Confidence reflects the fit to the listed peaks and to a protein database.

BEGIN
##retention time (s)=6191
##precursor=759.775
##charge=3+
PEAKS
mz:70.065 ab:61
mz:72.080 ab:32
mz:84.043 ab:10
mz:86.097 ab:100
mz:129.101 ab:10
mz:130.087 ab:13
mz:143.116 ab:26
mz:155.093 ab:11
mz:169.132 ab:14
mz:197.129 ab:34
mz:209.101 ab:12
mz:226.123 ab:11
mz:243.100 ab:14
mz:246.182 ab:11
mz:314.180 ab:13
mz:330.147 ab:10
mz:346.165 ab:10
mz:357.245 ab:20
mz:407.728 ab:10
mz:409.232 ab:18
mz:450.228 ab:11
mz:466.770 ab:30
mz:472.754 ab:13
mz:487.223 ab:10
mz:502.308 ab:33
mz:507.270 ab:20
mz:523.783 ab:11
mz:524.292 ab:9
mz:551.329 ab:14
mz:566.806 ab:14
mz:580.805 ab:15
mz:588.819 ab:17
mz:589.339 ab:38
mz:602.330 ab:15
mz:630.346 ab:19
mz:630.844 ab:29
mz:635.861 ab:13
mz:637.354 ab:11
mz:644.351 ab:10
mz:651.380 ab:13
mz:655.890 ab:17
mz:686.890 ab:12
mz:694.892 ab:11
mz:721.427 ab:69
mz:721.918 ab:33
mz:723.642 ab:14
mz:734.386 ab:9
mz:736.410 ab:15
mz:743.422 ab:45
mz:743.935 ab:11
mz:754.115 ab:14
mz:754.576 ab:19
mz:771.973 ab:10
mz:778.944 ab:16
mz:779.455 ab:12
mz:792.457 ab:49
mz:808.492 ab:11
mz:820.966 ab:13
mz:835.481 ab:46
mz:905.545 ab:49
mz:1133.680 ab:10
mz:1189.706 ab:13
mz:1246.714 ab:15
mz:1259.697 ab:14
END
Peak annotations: 246.182 y2, 551.329 y5, 721.427 y7, 792.457 y8, 905.545 y9, 1189.706 y13, 1246.714 y14, 721.918 y16^2, 589.339 b6, 736.410 b7, 835.481 b8, 466.770 b9^2, 1259.697 b14, 630.346 b14^2, 686.890 b15^2, 743.422 b16^2, 778.944 b17^2, 129.101 y1-H2O, 130.087 y1-NH3, 409.232 b8-H2O^2, 169.132 internal VP-CO, 197.129 internal VP, 209.101 internal HA, 70.065 imm(P), 72.080 imm(V), 86.097 imm(L/I)
Call: GPLHAIFVPVGGGGLIAGIAAYVK (0.99)
Modified residues: none
Formula: C109H173N27O26
Calculated monoisotopic mass: 2276.3045 Da
Share of listed intensity explained: 60%
Source protein: Threonine dehydratase (L484_022629, W9RGL2)
Observed mass: 2276.303 Da
Order not shown by the fragments: G1-I6, G18-I19, A20-Y22, V23-K24

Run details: The sample was taken from Morus alba. Sample conditions: material: suspension culture cells; extract: total protein, phenol extraction, tryptic digest; time: 72 h. Proteolytic enzyme: trypsin. Instrument and fragmentation method: 6550 iFunnel Q-TOF LC/MS, CID.